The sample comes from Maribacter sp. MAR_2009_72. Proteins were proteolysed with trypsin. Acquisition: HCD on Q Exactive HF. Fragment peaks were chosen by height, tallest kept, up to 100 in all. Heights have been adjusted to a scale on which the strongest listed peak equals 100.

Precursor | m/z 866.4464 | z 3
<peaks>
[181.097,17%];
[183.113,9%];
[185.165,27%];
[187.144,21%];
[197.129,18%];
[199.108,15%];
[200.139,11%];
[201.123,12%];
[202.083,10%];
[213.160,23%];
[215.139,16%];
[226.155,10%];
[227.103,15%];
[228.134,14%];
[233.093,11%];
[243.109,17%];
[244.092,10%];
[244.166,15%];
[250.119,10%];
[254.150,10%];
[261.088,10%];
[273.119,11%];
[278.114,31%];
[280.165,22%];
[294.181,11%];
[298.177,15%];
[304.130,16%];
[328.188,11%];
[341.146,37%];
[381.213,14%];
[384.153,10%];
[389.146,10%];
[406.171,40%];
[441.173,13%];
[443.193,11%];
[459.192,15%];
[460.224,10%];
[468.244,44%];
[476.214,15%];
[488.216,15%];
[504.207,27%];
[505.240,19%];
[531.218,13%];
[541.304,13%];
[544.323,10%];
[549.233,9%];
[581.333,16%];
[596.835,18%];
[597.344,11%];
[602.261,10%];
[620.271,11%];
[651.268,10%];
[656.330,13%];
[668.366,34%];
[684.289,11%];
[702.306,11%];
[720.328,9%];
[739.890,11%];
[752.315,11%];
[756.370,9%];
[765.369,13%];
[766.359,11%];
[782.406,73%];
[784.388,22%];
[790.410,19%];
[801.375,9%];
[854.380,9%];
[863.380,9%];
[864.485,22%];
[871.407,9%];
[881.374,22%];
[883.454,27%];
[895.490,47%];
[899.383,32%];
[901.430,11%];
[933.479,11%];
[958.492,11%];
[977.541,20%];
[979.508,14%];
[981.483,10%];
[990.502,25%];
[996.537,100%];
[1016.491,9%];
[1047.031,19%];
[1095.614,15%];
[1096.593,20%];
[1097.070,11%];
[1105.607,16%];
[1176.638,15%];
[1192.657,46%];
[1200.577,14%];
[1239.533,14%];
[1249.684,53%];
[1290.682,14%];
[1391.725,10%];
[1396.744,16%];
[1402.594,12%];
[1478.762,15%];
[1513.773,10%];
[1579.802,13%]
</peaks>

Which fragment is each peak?
977.541  y8
1105.607  y9 +Q
1176.638  y10 +A
1290.682  y11 +N
1391.725  y12 +T
1478.762  y13 +S
739.890  y13^2
1579.802  y14 +T
790.410  y14^2
883.454  y15^2 +W
990.502  y17^2 +DV
1047.031  y18^2 +I
1096.593  y19^2 +V
278.114  b2 +YN
406.171  b3 +Q
505.240  b4 +V
958.492  y17-CH4SO^2
981.483  y17-H2O^2
261.088  b2-NH3
389.146  b3-NH3
488.216  b4-NH3
250.119  a2
328.188  int(VID)
476.214  int(WTST)

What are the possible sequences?
YNQVIDVWTSTNAQLTELAM[+15.9949]KR
Posterior probability: 0.90